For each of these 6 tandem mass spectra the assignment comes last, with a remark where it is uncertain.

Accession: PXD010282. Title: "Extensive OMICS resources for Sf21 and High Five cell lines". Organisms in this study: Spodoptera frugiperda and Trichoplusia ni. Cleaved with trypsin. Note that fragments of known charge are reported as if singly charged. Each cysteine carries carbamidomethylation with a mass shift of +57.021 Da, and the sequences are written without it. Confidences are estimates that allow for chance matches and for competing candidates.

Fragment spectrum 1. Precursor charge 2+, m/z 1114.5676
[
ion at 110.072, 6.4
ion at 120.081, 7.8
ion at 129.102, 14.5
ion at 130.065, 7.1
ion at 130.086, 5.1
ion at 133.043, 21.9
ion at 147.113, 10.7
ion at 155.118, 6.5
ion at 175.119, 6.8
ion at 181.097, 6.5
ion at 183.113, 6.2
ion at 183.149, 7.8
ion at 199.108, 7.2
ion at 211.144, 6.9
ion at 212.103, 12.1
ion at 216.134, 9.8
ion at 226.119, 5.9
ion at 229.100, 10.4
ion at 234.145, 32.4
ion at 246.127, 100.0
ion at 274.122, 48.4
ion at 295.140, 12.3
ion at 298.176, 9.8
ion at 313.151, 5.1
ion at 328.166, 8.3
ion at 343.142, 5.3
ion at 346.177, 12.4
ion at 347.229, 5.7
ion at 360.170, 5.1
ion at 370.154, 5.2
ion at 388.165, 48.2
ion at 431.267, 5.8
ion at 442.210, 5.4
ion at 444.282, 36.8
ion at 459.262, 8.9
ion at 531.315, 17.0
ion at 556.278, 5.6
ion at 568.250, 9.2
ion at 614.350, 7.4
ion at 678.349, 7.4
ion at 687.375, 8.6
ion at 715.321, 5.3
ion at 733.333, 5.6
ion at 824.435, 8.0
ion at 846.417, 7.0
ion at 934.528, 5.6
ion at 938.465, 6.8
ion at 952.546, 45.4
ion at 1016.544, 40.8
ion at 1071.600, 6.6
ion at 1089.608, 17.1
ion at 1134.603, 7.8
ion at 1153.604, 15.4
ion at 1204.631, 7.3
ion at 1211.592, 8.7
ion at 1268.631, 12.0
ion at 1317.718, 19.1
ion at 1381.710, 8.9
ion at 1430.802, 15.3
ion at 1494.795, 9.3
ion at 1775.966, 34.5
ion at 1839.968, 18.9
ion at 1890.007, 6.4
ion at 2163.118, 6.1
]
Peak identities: y1 +K at 147.11 | y2 +S at 234.15 | y3 +L at 347.23 | y4 +P at 444.28 | y5 +S at 531.32 | y6 +M[+15.9949] at 678.35 | y9 +PQI at 1016.54 | y10 +H at 1153.60 | y11 +D at 1268.63 | y12 +L at 1381.71 | y13 +I at 1494.80 | y16 +PTF at 1839.97 | b2 +CI at 274.12 | b3 +N at 388.17 | b6 +PTF at 733.33 | b7 +I at 846.42 | b10 +LDH at 1211.59 | y1-H2O at 129.10 | y1-NH3 at 130.09 | y2-H2O at 216.13 | y6-CH4SO at 614.35 | y9-CH4SO at 952.55 | y10-CH4SO at 1089.61 | y11-CH4SO at 1204.63 | y12-CH4SO at 1317.72 | y13-CH4SO at 1430.80 | y16-CH4SO at 1775.97 | y17-CH4SO at 1890.01 | b3-H2O at 370.15 | b5-H2O at 568.25 | b6-H2O at 715.32 | a1 at 133.04 | a2 at 246.13 | a3 at 360.17 | internal PT-H2O at 181.10 | internal PL-CO at 183.15 | internal PT at 199.11 | internal PL at 211.14 | internal NP at 212.10 | internal PQ at 226.12 | internal NPT-H2O at 295.14 | internal SPL at 298.18 | internal NPT at 313.15 | internal PTF-H2O at 328.17 | internal PTF at 346.18 | internal PTFI at 459.26 | internal PTFILD at 687.38 | H immonium at 110.07 | F immonium at 120.08
Likeliest peptide: CINPTFILDHPQIM[+15.9949]SPLSK picked at isotope +1
Estimated confidence: 99%
Other possibilities: n/a
Calculated mass: 2226.1177 Da
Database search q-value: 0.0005

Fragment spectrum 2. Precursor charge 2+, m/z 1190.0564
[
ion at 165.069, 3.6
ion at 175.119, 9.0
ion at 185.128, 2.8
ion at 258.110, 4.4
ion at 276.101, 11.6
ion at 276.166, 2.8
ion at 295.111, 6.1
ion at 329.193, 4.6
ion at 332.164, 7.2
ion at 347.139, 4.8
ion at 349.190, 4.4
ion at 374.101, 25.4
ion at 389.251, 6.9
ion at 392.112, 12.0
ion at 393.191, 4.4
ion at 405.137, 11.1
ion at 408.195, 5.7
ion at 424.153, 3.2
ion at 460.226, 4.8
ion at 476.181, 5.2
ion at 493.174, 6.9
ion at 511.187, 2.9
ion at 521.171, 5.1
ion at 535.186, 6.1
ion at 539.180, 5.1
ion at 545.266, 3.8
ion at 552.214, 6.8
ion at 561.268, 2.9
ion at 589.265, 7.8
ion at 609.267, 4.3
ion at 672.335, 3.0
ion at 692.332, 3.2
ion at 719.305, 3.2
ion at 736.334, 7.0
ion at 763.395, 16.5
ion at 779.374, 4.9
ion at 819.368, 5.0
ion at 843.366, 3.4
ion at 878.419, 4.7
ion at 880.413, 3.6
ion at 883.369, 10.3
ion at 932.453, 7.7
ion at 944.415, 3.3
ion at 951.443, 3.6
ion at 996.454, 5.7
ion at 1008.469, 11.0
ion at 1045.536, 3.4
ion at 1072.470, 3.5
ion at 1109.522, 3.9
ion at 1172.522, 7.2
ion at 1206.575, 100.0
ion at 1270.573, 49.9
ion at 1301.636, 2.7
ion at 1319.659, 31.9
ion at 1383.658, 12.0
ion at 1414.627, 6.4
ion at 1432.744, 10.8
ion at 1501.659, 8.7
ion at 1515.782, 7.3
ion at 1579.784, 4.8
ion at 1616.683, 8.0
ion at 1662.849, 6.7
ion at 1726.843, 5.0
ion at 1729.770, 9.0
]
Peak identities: y1 +R at 175.12 | y3 +AM[+15.9949] at 393.19 | y5 +SE at 609.27 | y7 +SF at 843.37 | y8 +T at 944.42 | y10 +GA at 1072.47 | y12 +PT at 1270.57 | y13 +L at 1383.66 | y13 2+ at 692.33 | b2 +LA at 185.13 | b7 at 883.37 | b8 +I at 996.45 | y3-CH4SO at 329.19 | y5-CH4SO at 545.27 | y7-CH4SO at 779.37 | y8-CH4SO at 880.41 | y10-CH4SO at 1008.47 | y11-CH4SO at 1109.52 | y12-CH4SO at 1206.58 | y13-CH4SO at 1319.66 | y14-CH4SO at 1432.74
Likeliest peptide: LAMQEFM[+31.9898]ILPTGATSFSEAM[+15.9949]R
Estimated confidence: 65%
Other possibilities: LAM[+31.9898]QEFMILPTGATSFSEAM[+15.9949]R (prob. 25%)
The site of the modification is ambiguous.

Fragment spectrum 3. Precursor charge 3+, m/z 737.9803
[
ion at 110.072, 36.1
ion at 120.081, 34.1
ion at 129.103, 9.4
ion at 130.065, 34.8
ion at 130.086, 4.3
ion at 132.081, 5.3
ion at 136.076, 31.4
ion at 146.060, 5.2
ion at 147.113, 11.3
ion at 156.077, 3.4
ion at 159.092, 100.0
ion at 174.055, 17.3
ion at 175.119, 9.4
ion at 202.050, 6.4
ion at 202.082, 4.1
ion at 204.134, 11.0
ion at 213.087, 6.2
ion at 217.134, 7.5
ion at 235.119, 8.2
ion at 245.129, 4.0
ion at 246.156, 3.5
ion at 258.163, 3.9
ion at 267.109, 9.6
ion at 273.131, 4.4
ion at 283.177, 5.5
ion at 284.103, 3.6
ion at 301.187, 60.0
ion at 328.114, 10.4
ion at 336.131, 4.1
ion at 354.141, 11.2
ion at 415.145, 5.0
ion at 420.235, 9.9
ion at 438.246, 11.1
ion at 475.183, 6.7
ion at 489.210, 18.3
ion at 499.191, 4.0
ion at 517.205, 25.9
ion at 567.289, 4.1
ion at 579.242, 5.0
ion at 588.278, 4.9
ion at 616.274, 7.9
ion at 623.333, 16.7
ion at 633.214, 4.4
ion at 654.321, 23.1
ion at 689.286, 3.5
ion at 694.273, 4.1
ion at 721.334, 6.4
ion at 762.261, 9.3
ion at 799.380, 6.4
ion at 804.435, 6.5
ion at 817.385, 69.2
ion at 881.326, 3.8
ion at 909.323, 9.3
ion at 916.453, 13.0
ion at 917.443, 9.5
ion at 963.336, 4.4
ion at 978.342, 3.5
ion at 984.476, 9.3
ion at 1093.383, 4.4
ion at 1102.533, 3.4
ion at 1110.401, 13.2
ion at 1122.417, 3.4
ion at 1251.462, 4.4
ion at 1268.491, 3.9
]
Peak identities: y1 +K at 147.11 | y2 +G at 204.13 | y3 +P at 301.19 | y4 +H at 438.25 | y5 +E at 567.29 | y6 +S at 654.32 | y7 +Y at 817.39 | y8 +V at 916.45 | y9 +W at 1102.53 | b2 +FP at 245.13 | b4 +DD at 475.18 | b7 +SW[+31.9898]E at 909.32 | b9 +SN at 1110.40 | y1-H2O at 129.10 | y1-NH3 at 130.09 | y3-H2O at 283.18 | y4-H2O at 420.24 | y7-H2O at 799.38 | b8-H2O at 978.34 | b9-NH3 at 1093.38 | a2 at 217.13 | a7 at 881.33 | internal SN at 202.08 | internal PD at 213.09 | internal HP at 235.12 | internal EH at 267.11 | internal PDD at 328.11 | internal SEH-H2O at 336.13 | internal SEH at 354.14 | internal PDDS at 415.15 | internal ESNW at 517.21 | internal PDDSW[+31.9898] at 633.21 | internal PDDSW[+31.9898]E at 762.26 | H immonium at 110.07 | F immonium at 120.08 | Y immonium at 136.08 | W immonium at 159.09
Likeliest peptide: FPDDSW[+31.9898]ESNWVYSEHPGK
Estimated confidence: 85%
Other possibilities: n/a
Calculated mass: 2210.9181 Da
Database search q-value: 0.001

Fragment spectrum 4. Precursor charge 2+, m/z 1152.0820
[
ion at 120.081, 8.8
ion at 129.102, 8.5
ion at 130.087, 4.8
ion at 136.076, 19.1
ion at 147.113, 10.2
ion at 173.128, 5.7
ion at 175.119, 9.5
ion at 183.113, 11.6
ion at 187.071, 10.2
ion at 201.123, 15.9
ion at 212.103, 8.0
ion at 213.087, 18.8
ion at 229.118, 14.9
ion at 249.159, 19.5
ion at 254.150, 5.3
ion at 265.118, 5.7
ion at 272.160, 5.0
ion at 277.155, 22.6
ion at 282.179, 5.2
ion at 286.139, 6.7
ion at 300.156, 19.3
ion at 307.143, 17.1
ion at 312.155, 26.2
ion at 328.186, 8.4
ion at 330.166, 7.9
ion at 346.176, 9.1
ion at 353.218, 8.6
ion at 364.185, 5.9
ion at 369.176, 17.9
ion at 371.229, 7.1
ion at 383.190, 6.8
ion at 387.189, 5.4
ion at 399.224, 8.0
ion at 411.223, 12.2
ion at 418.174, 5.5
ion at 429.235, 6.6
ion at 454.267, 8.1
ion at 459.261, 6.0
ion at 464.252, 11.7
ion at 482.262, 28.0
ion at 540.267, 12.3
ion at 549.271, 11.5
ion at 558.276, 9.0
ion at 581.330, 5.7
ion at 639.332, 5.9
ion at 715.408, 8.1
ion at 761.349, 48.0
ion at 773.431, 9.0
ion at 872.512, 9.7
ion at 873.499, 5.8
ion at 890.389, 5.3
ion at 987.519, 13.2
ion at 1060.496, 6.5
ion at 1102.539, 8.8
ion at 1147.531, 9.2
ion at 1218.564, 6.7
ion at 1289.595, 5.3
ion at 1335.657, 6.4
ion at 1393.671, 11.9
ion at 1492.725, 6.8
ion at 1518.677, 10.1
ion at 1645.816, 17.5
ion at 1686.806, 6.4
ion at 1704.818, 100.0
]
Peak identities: y1 +R at 175.12 | y7 at 773.43 | y9 +DV at 987.52 | y10 +D at 1102.54 | y12 +TW[+3.9949] at 1393.67 | y15 +PDV at 1704.82 | b2 +EG at 187.07 | b3 +I at 300.16 | b4 +V at 399.22 | y15-H2O at 1686.81 | b5-H2O at 482.26 | b6-H2O at 581.33 | a3 at 272.16 | a4 at 371.23 | internal VPD at 312.16 | internal VPDV at 411.22
Likeliest peptide: EGIVTVPDVTW[+3.9949]DDVGSLNQVR
Estimated confidence: 85%
Other possibilities: n/a
Calculated mass: 2302.1441 Da
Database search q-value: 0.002
Protein match: Nuclear valosin-containing protein-like (LOC118267430, A0A2H1WAY0)
Residues: 562-582

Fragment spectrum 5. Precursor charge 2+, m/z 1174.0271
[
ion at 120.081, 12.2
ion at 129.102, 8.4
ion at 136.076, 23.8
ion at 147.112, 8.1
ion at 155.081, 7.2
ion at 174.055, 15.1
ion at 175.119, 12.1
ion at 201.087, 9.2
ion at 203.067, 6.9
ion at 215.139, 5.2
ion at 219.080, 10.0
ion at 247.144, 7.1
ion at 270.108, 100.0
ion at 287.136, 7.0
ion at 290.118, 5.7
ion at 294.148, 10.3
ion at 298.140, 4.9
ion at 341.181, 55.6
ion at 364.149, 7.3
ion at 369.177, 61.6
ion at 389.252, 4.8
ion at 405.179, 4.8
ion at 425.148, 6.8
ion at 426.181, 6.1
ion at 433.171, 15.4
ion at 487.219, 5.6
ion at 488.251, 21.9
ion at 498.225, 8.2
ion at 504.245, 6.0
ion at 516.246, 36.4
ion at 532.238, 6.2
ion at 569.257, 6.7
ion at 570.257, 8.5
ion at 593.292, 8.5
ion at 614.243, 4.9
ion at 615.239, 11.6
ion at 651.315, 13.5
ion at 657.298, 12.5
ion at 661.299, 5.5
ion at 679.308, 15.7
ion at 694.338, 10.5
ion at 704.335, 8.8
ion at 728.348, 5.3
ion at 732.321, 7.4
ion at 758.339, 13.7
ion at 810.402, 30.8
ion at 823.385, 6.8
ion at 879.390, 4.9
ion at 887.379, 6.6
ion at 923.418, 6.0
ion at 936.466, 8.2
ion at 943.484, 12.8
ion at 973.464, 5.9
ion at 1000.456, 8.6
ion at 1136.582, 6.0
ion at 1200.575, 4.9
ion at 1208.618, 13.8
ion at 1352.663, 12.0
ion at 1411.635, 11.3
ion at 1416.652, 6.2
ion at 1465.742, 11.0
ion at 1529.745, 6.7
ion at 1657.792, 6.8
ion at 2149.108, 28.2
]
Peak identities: y1 +K at 147.11 | y2 +M[+15.9949] at 294.15 | y4 +FE at 570.26 | y5 +S at 657.30 | y6 +T at 758.34 | y7 +E at 887.38 | y8 +L at 1000.46 | y10 +SI at 1200.58 | y12 +TD at 1416.65 | y13 +L at 1529.75 | b2 +SD at 203.07 | y1-H2O at 129.10 | y3-H2O at 405.18 | y5-CH4SO at 593.29 | y6-CH4SO at 694.34 | y7-CH4SO at 823.39 | y8-CH4SO at 936.47 | y10-CH4SO at 1136.58 | y12-CH4SO at 1352.66 | y13-CH4SO at 1465.74 | F immonium at 120.08
Likeliest peptide: SDN[+0.9840]GNDTLLTDSILETSFEM[+15.9949]K
Estimated confidence: 70%
Other possibilities: SDNGN[+0.9840]DTLLTDSILETSFEM[+15.9949]K (prob. 20%)

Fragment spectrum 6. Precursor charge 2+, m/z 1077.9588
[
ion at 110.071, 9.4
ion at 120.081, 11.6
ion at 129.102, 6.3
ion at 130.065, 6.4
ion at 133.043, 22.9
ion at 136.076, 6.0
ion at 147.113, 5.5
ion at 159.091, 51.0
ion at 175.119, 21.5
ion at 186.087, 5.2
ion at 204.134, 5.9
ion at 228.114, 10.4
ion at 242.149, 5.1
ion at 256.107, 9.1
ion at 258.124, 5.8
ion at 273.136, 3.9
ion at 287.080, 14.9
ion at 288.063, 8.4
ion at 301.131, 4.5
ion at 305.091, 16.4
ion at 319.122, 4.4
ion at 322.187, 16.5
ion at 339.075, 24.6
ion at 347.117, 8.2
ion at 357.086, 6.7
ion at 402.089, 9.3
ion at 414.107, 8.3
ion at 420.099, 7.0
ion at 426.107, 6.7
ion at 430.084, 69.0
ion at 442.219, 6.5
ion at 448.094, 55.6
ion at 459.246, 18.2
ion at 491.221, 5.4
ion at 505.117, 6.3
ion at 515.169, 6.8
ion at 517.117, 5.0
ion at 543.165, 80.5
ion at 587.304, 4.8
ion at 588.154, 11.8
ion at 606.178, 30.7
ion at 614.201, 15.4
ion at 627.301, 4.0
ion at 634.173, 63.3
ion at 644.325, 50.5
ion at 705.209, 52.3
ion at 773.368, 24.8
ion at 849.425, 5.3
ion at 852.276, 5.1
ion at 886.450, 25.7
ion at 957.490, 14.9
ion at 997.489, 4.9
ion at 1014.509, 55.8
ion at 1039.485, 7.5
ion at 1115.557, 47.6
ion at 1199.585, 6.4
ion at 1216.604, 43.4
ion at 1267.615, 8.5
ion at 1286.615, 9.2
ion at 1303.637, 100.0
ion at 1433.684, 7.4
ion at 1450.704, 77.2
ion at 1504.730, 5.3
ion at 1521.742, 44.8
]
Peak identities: no ion series assigned
Likeliest peptide: unknown